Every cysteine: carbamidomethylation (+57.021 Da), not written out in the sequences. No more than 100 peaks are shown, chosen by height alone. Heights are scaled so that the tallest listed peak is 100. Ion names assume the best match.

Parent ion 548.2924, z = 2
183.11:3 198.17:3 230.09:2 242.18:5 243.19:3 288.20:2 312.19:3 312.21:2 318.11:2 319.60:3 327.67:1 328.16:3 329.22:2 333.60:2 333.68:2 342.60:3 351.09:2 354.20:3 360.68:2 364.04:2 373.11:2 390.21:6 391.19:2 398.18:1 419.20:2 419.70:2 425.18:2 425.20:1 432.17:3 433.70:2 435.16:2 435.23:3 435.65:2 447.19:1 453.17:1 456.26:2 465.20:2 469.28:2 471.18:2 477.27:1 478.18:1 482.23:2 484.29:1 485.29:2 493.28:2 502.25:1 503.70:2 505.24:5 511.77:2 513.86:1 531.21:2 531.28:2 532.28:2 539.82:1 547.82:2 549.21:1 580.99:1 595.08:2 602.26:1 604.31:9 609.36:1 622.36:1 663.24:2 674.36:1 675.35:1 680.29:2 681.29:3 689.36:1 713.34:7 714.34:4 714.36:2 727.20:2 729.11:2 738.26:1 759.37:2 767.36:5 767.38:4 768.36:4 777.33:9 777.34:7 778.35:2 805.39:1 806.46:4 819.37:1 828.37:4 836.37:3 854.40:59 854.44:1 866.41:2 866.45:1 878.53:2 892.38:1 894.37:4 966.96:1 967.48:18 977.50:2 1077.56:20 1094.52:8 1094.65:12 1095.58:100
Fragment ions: 390.21: y3 +QSR, 505.24: y4 +D, 604.31: y5 +V, 767.36: y6 +Y, 854.40: y7 +S, 967.48: y8 +L, 242.18: b2 +KL, 329.22: b3 +S, 836.37: y7-H2O, 312.19: b3-NH3, 689.36: b6-NH3, 1095.58: p, 465.20: internal SYVD, 768.36: y6 13C
Proposed sequence: KLSYVDQSR
Match confidence: 99%
Other candidates: none
Theoretical neutral mass: 1094.5720 Da | Error: -1.6 ppm | Explained intensity: 50% | Backbone bonds with an ion: 6 of 8 | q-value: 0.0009 | Protein's organism: Caulobacter vibrioides | Observed mass: 1094.570 Da

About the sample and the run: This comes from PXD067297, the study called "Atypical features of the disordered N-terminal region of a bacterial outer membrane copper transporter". The sample was sourced from Caulobacter vibrioides NA1000. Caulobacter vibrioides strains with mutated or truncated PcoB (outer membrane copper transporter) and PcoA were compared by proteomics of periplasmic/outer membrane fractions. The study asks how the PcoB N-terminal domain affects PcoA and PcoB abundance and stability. Recorded for this sample: strain: NA1000; medium: PYE. Proteolysis was carried out with trypsin. MS used: timsTOF Pro.